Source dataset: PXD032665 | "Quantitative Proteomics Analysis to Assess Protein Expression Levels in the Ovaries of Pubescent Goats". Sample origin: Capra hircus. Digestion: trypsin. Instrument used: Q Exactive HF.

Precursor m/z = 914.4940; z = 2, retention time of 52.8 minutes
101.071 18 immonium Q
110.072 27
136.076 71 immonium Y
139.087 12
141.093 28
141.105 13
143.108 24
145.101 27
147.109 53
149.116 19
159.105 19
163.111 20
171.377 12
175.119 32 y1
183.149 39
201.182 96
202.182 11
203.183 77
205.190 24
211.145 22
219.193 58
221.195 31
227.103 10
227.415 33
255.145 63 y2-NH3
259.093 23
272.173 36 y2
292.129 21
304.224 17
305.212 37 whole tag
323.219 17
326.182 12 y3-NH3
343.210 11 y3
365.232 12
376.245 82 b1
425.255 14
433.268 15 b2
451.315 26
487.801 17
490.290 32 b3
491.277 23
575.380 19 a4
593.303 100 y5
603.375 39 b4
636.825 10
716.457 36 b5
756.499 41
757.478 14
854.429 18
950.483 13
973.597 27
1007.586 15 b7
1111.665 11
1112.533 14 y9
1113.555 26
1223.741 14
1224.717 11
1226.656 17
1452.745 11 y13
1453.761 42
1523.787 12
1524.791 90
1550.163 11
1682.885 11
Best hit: [+304.2054]-AGGLIYQLDSYAPR (0.99)
Mods: an iTRAQ 8-plex tag on the N-terminus; Theoretical neutral mass: 1826.9834 Da; Error: -5.4 ppm; Matched intensity: 35%; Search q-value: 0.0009; Order taken from the database: Y6-Q7, L8-D9, S10-Y11